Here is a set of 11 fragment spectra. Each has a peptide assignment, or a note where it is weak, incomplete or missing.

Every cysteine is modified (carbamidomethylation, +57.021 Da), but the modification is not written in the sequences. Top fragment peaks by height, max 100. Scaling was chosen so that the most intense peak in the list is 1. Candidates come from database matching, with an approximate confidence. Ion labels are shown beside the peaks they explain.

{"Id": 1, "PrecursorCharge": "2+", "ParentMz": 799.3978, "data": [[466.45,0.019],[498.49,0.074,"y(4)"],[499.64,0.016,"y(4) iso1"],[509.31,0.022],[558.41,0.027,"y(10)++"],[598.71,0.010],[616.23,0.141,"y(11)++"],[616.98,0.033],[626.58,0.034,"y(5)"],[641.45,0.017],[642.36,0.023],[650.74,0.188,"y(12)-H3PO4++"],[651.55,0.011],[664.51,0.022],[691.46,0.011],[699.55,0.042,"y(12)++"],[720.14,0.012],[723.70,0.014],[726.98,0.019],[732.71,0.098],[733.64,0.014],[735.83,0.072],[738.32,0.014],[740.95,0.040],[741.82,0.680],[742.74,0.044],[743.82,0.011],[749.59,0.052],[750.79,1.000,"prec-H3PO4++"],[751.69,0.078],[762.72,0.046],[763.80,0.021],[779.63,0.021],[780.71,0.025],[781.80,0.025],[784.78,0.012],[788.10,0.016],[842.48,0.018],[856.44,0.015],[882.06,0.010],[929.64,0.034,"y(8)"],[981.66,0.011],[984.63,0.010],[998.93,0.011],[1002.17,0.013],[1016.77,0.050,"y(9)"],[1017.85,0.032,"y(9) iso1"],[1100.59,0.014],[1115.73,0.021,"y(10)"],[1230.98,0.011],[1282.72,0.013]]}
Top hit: LSS[Phospho]DVSSSEKPILR, good
Order not shown by the fragments: L1-S2, S7-E9, P11-R14

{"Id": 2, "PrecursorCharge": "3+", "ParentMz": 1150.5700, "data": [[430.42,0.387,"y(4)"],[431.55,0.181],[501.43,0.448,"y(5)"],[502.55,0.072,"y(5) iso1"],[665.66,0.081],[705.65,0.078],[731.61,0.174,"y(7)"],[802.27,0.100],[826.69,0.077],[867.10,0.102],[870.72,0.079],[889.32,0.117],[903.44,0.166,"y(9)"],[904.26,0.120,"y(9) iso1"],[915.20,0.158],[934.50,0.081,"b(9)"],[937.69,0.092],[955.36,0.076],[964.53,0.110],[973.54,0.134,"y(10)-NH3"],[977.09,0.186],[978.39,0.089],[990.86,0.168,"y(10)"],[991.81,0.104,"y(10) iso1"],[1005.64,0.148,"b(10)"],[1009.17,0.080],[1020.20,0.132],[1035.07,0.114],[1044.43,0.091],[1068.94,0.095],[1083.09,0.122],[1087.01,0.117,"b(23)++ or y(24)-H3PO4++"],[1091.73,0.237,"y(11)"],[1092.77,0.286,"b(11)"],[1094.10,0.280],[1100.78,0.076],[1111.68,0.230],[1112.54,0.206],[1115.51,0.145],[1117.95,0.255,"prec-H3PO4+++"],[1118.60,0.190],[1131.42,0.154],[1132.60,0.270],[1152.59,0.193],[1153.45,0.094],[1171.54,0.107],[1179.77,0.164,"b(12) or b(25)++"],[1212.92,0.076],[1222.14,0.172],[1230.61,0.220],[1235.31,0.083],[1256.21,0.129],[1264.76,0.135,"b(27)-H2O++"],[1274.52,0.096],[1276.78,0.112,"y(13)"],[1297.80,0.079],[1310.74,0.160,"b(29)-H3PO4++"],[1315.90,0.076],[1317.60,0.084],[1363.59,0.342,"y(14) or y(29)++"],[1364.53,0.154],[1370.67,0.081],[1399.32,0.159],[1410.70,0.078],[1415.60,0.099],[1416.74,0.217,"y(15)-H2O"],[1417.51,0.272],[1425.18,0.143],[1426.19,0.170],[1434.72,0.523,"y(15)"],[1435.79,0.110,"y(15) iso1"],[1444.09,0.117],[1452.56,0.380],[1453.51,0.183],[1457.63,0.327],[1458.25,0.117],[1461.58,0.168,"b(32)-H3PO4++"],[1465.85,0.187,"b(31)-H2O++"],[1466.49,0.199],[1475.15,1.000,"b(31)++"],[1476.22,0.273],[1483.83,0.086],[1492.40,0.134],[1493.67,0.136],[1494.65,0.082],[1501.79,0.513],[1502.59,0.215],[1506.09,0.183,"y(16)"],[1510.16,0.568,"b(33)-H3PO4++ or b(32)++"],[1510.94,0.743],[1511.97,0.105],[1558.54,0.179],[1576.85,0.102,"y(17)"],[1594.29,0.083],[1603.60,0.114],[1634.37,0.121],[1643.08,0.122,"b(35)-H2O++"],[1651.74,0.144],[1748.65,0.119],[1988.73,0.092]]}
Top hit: GKPLEQAPLASSSSAPS[Phospho]LAAAASNATSTATEAPSVK isolated at M+1, tentative / GKPLEQAPLASS[Phospho]SSAPSLAAAASNATSTATEAPSVK isolated at M+1, speculative / GKPLEQAPLASSSS[Phospho]APSLAAAASNATSTATEAPSVK isolated at M+1, speculative / GKPLEQAPLAS[Phospho]SSSAPSLAAAASNATSTATEAPSVK isolated at M+1, speculative
Too few site-determining ions to place the modification firmly.

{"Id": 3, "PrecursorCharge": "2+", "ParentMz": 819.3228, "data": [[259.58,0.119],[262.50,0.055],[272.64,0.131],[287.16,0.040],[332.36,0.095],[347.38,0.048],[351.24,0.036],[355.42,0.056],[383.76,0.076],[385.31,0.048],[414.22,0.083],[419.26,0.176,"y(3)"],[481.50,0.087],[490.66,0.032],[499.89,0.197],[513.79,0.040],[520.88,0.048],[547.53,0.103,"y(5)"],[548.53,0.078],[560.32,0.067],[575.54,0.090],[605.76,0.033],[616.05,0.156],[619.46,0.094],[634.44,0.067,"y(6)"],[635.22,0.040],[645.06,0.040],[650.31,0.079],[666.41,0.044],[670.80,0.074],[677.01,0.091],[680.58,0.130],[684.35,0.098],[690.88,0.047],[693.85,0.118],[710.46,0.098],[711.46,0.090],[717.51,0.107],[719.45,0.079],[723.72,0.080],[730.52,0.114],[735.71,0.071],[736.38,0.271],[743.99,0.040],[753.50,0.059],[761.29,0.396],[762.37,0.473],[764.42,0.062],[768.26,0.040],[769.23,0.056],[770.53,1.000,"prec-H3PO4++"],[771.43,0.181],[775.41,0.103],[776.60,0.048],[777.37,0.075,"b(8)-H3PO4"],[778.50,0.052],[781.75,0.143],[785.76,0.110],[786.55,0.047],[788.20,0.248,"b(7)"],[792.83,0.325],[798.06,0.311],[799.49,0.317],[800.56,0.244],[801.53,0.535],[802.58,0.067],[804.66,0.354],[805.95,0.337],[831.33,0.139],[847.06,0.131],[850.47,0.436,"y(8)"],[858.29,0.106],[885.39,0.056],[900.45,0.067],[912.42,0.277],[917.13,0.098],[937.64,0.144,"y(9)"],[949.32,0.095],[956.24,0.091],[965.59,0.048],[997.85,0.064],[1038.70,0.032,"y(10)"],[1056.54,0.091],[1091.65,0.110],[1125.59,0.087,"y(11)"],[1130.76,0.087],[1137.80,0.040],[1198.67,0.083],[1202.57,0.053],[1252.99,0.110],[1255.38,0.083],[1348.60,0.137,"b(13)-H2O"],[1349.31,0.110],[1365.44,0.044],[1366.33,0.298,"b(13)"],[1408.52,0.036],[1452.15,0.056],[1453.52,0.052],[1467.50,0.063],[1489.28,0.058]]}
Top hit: S[Phospho]SEESTSSESGAFPR, fair / SS[Phospho]EESTSSESGAFPR, speculative
Too few site-determining ions to place the modification firmly.

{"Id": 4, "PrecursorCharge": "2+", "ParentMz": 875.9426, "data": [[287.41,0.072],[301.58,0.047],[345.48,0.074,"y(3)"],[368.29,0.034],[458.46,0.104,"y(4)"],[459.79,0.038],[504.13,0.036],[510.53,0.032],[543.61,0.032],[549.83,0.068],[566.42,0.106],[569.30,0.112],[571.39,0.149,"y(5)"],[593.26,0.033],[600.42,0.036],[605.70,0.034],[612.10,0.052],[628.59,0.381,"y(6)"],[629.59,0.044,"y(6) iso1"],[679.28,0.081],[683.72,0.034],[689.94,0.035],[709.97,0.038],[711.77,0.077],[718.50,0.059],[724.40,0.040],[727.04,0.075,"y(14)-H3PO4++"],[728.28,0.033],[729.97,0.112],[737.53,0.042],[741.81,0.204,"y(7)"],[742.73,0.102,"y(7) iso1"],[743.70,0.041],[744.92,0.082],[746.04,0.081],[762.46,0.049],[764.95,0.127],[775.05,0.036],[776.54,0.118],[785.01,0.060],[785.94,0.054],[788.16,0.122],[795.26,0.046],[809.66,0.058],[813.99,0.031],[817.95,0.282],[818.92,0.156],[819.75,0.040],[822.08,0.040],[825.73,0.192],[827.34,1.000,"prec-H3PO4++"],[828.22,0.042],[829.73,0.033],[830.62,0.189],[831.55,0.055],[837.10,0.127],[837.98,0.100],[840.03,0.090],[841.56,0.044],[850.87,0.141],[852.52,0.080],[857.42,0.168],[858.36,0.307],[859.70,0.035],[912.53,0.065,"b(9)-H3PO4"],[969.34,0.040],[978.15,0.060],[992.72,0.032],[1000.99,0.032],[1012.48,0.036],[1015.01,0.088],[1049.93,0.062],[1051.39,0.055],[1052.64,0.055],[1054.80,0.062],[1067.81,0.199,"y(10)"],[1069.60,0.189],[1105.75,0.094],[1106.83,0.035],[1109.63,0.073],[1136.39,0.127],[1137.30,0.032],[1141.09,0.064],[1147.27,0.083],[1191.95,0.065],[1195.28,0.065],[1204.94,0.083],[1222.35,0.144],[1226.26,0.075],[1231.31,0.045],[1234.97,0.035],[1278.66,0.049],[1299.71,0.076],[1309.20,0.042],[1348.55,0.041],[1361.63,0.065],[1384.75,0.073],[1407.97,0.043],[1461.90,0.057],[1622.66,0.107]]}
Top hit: LSSDNS[Phospho]PTQLGLLGIR, good
Order not shown by the fragments: L1-S6, P7-Q9, G14-R16

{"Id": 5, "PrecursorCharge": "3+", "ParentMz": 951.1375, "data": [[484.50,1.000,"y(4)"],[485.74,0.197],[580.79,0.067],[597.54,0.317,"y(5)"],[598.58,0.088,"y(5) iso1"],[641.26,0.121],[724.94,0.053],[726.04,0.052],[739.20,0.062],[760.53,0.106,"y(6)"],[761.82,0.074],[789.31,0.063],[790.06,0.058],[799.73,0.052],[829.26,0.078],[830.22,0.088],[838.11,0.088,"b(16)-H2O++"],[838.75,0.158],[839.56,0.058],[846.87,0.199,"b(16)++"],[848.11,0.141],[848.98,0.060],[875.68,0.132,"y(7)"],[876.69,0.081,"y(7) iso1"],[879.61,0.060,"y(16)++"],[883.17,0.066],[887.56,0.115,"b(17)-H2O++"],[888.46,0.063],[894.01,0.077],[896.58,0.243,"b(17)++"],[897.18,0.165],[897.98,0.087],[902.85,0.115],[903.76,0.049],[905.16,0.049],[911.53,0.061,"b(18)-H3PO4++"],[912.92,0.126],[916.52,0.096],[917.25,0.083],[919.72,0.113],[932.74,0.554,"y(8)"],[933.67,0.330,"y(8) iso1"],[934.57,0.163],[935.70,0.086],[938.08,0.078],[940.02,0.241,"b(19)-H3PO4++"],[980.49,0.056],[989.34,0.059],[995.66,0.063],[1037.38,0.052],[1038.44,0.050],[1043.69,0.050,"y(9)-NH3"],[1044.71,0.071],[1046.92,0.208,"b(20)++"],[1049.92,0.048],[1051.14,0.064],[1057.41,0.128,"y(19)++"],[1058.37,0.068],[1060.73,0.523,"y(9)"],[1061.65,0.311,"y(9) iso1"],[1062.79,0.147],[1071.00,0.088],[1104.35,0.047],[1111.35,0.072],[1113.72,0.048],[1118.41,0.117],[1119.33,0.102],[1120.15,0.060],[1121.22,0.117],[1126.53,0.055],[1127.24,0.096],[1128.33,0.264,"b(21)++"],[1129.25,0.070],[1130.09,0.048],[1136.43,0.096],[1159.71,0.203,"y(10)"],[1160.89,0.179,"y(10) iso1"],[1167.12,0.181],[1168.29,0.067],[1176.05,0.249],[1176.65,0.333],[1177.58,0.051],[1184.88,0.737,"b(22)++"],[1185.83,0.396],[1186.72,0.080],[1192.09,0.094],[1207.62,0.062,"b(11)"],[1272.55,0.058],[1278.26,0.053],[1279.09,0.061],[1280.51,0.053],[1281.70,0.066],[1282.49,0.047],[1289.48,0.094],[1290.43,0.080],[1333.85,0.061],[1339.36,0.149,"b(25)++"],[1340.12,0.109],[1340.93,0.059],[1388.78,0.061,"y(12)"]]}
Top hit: VKAGDST[Phospho]PEELANATQVQGDYLPIVR, tentative / VKAGDS[Phospho]TPEELANATQVQGDYLPIVR, tentative
Too few site-determining ions to place the modification firmly.

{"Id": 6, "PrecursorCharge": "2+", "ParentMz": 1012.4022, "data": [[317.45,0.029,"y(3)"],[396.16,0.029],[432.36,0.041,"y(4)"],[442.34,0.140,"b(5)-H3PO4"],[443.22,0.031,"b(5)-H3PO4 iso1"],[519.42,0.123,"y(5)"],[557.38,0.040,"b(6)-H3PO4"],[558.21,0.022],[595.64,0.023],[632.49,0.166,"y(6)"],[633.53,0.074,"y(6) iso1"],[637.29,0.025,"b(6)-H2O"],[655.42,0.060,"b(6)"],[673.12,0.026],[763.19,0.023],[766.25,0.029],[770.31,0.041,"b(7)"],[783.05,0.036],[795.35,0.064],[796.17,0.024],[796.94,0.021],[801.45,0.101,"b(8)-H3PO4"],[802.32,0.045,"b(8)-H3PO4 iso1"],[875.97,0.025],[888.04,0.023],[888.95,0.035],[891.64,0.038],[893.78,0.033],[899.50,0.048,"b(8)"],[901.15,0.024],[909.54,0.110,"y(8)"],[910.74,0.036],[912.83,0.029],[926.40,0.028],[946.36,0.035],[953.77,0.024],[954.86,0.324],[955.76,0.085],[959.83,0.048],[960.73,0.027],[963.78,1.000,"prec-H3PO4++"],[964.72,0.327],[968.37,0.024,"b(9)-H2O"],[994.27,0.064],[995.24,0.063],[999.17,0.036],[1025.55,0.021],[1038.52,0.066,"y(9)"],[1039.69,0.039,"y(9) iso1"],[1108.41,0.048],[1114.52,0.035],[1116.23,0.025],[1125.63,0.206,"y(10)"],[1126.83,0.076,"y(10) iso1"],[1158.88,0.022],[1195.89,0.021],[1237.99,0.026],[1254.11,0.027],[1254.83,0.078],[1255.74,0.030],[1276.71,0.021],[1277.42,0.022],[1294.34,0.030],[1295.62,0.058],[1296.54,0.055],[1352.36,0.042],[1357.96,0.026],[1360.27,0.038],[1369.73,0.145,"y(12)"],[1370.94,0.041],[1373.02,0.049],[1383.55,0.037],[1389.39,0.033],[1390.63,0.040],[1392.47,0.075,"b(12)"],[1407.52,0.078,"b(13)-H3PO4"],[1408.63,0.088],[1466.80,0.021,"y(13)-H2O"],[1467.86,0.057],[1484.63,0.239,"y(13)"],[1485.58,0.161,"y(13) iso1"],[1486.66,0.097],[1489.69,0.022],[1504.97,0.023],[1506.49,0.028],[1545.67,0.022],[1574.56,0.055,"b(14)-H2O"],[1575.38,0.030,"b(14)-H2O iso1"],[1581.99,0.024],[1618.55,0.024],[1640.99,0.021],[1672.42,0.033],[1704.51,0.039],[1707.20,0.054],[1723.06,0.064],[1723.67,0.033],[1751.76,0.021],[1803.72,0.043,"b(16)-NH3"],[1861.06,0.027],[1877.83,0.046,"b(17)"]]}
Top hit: SGES[Phospho]VDDESENYLSDLGK, fair / S[Phospho]GESVDDESENYLSDLGK, speculative
Too few site-determining ions to place the modification firmly.

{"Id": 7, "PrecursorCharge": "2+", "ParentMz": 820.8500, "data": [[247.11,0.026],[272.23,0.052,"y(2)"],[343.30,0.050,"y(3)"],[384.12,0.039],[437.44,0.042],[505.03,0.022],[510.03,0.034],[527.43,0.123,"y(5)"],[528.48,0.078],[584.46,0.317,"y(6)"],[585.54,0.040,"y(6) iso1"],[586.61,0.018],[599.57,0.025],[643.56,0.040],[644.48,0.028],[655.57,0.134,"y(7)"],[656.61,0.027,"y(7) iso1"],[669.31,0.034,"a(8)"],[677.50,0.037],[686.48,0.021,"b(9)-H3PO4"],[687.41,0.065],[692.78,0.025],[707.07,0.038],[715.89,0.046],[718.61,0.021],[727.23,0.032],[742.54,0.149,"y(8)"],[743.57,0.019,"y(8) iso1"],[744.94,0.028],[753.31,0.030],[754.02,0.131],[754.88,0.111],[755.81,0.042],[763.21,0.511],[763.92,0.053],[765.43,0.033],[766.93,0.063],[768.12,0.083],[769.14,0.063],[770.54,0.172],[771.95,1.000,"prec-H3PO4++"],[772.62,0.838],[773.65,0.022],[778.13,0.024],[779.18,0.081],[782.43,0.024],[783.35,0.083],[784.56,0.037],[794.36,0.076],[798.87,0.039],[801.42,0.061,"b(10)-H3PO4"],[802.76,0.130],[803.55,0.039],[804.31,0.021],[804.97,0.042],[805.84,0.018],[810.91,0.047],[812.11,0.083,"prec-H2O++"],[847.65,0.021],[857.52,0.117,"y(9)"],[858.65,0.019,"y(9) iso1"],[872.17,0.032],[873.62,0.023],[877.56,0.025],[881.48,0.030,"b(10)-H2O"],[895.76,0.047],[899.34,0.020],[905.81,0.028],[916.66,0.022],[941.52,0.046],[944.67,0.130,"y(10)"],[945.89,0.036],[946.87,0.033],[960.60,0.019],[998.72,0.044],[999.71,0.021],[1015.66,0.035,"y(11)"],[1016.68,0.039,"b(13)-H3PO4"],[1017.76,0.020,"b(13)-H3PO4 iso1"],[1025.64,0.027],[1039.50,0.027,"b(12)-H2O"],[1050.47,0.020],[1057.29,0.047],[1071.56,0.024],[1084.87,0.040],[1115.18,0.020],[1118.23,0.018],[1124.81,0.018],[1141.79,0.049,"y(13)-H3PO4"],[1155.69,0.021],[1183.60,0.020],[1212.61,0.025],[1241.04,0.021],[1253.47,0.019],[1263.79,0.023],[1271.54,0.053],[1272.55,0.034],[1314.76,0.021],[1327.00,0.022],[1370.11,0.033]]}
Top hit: LGSGSGS[Phospho]ASDSAGPSAPR, tentative / LGSGS[Phospho]GSASDSAGPSAPR, speculative / LGS[Phospho]GSGSASDSAGPSAPR, speculative
Too few site-determining ions to place the modification firmly.

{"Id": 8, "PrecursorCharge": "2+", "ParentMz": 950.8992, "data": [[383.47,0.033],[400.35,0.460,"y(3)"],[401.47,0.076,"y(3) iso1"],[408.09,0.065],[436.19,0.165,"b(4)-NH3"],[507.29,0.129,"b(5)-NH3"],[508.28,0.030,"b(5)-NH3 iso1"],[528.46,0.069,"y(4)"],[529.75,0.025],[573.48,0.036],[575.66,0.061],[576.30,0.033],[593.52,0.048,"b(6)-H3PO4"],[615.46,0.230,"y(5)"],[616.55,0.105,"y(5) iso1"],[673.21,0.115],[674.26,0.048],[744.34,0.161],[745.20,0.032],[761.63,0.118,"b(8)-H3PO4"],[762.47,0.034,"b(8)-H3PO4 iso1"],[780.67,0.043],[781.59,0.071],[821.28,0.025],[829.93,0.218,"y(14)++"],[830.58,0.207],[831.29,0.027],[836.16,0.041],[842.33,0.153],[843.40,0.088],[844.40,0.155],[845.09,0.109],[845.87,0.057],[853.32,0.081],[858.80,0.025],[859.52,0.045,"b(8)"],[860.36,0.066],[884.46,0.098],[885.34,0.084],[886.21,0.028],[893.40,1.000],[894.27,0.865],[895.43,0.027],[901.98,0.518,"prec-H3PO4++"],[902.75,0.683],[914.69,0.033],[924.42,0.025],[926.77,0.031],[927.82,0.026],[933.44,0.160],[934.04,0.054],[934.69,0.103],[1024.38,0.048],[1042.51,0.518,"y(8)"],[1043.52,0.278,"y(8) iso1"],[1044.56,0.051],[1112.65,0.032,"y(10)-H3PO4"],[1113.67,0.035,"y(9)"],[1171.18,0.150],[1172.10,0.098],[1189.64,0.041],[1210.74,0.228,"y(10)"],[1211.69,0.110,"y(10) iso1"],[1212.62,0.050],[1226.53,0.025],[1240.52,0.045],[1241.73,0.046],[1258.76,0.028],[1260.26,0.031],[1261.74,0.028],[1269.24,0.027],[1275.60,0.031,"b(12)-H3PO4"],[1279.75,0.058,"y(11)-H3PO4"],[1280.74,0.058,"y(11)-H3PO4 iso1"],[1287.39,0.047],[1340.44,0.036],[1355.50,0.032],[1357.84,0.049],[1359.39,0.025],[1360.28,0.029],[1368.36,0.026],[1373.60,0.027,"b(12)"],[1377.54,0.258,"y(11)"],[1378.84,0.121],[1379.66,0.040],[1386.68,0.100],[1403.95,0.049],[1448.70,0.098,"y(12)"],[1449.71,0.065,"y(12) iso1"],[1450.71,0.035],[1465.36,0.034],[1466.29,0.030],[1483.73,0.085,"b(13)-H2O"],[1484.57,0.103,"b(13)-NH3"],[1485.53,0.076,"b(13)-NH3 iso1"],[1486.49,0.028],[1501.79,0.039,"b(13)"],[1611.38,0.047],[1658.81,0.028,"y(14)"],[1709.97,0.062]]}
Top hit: QNPLAS[Phospho]PAPS[Phospho]YSQPQR, good / QNPLAS[Phospho]PAPSYS[Phospho]QPQR, speculative
Too few site-determining ions to place the modification firmly.
Order not shown by the fragments: Q1-N2, P3-L4, P9-Y11, P14-R16

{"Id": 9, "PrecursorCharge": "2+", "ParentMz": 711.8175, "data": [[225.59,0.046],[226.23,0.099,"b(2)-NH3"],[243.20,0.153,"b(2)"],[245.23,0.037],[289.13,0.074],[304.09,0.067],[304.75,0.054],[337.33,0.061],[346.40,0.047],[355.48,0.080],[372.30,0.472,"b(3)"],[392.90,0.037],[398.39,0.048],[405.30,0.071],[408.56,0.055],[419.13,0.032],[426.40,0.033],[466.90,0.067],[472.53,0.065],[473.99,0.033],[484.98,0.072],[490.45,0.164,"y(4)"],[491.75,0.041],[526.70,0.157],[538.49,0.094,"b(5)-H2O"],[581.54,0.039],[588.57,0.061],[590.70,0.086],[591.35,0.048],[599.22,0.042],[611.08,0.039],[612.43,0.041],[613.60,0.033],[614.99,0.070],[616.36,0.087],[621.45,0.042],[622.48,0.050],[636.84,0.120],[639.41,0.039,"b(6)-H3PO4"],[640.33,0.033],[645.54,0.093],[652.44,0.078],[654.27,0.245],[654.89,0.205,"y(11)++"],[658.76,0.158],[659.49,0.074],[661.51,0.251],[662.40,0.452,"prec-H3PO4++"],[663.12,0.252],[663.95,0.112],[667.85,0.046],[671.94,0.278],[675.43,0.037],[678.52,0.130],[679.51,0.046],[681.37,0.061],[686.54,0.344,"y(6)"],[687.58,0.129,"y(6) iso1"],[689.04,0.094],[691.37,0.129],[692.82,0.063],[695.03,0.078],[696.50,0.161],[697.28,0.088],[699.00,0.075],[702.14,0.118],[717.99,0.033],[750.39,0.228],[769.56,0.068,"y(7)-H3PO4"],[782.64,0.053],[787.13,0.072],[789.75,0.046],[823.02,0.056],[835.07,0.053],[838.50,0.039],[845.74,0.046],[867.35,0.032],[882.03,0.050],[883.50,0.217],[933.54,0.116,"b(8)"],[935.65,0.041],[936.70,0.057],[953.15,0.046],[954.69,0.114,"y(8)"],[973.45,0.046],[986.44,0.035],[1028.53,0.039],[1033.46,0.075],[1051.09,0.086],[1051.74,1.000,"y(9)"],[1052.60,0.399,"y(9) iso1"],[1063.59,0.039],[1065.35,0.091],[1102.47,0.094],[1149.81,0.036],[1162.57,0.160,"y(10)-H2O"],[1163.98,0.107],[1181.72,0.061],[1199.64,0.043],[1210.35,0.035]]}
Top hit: NQEPST[Phospho]PVSVER, fair / NQEPS[Phospho]TPVSVER, speculative
Too few site-determining ions to place the modification firmly.

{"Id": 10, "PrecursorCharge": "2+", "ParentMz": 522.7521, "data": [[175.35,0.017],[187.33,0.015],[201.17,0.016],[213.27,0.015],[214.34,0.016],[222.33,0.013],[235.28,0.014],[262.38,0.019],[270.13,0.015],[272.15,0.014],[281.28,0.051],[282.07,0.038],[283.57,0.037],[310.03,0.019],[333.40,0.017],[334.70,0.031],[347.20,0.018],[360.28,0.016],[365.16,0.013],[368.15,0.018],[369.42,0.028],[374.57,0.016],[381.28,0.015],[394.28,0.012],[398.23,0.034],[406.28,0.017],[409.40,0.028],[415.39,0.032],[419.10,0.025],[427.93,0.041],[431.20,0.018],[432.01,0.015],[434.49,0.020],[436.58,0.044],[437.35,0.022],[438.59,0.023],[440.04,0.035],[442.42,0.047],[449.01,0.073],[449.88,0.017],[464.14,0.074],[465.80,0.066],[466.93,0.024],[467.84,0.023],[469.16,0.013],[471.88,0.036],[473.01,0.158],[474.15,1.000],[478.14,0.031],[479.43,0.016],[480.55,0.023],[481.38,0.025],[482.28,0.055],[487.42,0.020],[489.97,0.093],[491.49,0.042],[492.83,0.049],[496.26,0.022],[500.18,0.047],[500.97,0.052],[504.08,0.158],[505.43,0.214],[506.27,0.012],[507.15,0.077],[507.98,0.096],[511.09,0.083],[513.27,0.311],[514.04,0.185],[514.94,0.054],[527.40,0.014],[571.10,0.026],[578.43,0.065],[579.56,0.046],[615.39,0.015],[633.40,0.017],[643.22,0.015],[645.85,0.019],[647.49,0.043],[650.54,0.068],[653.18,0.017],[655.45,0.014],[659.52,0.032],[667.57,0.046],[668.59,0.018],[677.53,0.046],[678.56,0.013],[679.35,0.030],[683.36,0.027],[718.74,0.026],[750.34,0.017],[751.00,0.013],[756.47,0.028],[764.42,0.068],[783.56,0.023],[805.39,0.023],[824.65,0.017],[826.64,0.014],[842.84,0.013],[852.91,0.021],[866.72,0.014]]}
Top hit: no reliable match

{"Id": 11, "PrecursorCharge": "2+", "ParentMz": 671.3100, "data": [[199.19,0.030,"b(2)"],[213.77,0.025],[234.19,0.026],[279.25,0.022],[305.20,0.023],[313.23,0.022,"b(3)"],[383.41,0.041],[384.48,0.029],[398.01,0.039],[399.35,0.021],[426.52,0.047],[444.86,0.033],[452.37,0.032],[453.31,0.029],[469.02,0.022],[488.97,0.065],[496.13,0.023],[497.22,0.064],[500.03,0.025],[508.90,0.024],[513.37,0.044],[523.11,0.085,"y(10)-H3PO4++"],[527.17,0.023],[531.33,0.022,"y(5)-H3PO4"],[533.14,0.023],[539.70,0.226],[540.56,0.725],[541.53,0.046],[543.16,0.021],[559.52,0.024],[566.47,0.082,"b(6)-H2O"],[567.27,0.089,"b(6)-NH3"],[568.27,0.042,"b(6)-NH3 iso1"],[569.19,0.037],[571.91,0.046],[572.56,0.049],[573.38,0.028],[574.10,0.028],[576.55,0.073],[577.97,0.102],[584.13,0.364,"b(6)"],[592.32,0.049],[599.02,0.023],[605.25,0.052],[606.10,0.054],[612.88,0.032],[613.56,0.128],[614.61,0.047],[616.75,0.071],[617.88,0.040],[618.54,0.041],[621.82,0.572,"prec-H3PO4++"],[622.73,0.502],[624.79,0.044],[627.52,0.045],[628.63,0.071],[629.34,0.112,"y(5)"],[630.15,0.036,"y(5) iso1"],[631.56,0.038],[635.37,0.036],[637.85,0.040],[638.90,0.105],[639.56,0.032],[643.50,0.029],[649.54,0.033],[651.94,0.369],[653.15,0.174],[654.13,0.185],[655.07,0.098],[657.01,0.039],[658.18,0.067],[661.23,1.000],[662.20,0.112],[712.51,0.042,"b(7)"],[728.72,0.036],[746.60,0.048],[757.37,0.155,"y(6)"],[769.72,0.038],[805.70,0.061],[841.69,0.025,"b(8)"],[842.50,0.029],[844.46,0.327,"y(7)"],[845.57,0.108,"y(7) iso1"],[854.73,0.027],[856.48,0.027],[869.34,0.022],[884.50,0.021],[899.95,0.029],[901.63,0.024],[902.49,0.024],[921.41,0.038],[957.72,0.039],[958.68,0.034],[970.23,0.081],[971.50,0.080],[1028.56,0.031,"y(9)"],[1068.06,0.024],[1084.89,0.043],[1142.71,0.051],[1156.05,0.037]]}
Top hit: VVNALSKEENS[Phospho]A isolated at M+1, firm
Order not shown by the fragments: A4-L5, E9-A12

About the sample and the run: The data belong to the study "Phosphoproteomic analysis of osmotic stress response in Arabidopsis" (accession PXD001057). Sample source (organism): Arabidopsis thaliana. The peptides were measured on LTQ Orbitrap. Expect fragment mass errors of up to 0.5 m/z.